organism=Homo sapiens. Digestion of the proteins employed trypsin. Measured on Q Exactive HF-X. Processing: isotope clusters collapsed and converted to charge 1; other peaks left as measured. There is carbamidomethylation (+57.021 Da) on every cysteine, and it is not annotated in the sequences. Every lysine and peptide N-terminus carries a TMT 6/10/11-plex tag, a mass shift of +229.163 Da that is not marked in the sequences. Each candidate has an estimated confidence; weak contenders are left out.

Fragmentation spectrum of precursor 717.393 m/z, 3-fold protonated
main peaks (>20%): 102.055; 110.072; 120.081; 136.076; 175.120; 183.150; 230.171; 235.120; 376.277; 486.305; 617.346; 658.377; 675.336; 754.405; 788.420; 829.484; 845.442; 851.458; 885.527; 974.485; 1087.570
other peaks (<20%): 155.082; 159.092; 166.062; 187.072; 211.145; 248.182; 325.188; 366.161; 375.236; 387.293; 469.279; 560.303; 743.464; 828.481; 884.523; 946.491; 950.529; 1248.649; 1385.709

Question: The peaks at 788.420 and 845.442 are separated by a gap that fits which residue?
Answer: The two peaks differ by 57.022; this matches glycine (G), residue mass 57.021.

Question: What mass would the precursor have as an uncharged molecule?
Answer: (m/z − 1.00728) × 3 = 2149.157 Da.

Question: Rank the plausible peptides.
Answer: MAAGDIGELLVPHMPTIR, probability 99%

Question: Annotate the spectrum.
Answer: 102.055: imm E, 110.072: imm H, 175.120: y1, 187.072: int GE, 230.171: tag ion, 235.120: int PH, 366.161: int PHM, 469.279: y4-NH3, 486.305: y4, 560.303: b4, 617.346: y5, 675.336: b5, 754.405: y6, 788.420: b6, 845.442: b7, 851.458: y7, 946.491: a8, 950.529: y8, 974.485: b8, 1087.570: b9

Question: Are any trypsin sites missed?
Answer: None.

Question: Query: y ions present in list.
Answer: y1, y4, y5, y6, y7 and y8.

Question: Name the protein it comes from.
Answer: Ubiquitin carboxyl-terminal hydrolase 13 (USP13, Q92995), residues 19 to 36.

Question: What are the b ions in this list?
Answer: b4, b5, b6, b7, b8 and b9.